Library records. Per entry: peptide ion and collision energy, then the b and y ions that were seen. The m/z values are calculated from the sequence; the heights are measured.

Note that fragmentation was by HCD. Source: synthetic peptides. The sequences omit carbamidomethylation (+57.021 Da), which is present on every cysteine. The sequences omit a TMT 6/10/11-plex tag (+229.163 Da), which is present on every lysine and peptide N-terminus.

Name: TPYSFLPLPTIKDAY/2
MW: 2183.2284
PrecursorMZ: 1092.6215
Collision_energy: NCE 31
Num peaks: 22
331.218 999 b(1)
518.797 20 y(7)++
591.334 100 b(3)
623.866 20 y(9)++
678.366 160 b(4)
680.408 10 y(10)++
725.403 140 y(4)
825.434 310 b(5)
838.487 50 y(5)
909.052 110 b(12)++
927.516 50 y(14)++
938.518 490 b(6)
939.535 150 y(6)
966.566 320 b(13)++
1002.085 100 b(14)++
1035.571 30 b(7)
1036.588 350 y(7)
1148.655 90 b(8)
1149.672 70 y(8)
1246.724 460 y(9)
1359.808 50 y(10)
1506.877 10 y(11)

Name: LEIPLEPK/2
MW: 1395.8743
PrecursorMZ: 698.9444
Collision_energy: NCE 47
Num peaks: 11
343.254 410 b(1)
376.276 300 y(1)
463.300 40 y(6)++
472.297 999 b(2)
473.328 719 y(2)
585.381 200 b(3)
602.371 50 y(3)
682.434 30 b(4)
715.455 20 y(4)
795.518 30 b(5)
812.508 120 y(5)

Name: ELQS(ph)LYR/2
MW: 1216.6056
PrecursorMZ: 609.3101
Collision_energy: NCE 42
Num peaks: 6
175.119 999 y(1)
338.182 120 y(2)
359.213 609 b(1)
451.266 120 y(3)
472.297 380 b(2)
600.355 200 b(3)

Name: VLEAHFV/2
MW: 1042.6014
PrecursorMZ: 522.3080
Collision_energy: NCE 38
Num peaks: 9
265.155 110 y(2)
329.239 110 b(1)
390.234 320 b(5)++
402.214 30 y(3)
442.323 90 b(2)
463.768 30 b(6)++
571.365 509 b(3)
642.402 999 b(4)
779.461 70 b(5)

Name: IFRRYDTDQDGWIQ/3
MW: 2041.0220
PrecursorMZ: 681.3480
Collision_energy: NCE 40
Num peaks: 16
147.076 849 y(1)
260.160 200 y(2)
323.716 10 b(3)++
343.254 110 b(1)
401.766 70 b(4)++
483.298 70 b(5)++
490.323 40 b(2)
540.811 709 b(6)++
591.335 70 b(7)++
646.424 30 b(3)
648.849 999 b(8)++
712.878 130 b(9)++
770.391 769 b(10)++
798.902 519 b(11)++
891.942 70 b(12)++
1080.615 20 b(6)